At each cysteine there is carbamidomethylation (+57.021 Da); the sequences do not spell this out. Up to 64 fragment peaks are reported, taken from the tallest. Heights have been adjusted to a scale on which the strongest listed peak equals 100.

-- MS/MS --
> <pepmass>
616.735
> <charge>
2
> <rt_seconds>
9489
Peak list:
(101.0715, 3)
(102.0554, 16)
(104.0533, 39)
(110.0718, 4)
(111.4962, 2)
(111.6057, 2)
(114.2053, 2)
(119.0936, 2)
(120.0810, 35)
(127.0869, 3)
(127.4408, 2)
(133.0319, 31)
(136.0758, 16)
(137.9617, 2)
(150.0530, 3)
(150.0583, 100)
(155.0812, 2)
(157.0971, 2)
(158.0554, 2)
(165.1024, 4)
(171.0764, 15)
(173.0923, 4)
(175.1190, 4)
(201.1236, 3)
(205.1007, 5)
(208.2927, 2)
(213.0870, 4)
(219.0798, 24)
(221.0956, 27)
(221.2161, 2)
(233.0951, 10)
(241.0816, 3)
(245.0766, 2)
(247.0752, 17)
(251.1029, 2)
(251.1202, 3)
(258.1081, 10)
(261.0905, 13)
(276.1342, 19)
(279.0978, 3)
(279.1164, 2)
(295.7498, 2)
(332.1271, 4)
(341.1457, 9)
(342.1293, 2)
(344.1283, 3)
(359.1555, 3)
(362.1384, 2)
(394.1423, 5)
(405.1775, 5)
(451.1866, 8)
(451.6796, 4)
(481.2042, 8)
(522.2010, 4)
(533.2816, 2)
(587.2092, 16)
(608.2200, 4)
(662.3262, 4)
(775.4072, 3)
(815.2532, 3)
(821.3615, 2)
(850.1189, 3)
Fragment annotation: 150.0583 y1 +M, 221.0956 y2 +A, 247.0752 b2 +DM, 394.1423 b3 +F, 522.2010 b4 +Q, 332.1271 y3-H2O, 219.0798 a2, 608.2200 prec-NH3²⁺, 205.1007 internal TM-CO, 233.0951 internal TM, 251.1202 internal MF-CO, 258.1081 internal QE, 261.0905 internal ME, 276.1342 internal FQ, 279.1164 internal MF, 341.1457 internal QET-H2O, 344.1283 internal ETM-H2O, 359.1555 internal QET, 362.1384 internal ETM, 405.1775 internal FQE, 101.0715 Imm-Q, 102.0554 Imm-E, 104.0533 Imm-M, 120.0810 Imm-F
Peptide: DMFQETMEAM 98%
Modifications: none; Elemental formula: C50H77N11O19S3; Theoretical neutral mass: 1231.4559 Da; Matched intensity: 67%; Backbone bonds with an ion: 5 of 9; Neutral mass: 1231.455 Da; Peptide ends: one end was not made by the enzyme

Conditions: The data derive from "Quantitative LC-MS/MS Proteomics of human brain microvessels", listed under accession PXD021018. The origin of the sample is Homo sapiens. Recorded for this sample: material: brain microvessels; extract: tryptic peptides (FASP). Digestion enzyme: trypsin. Peptides were fragmented with HCD and the spectra were recorded on Q Exactive HF.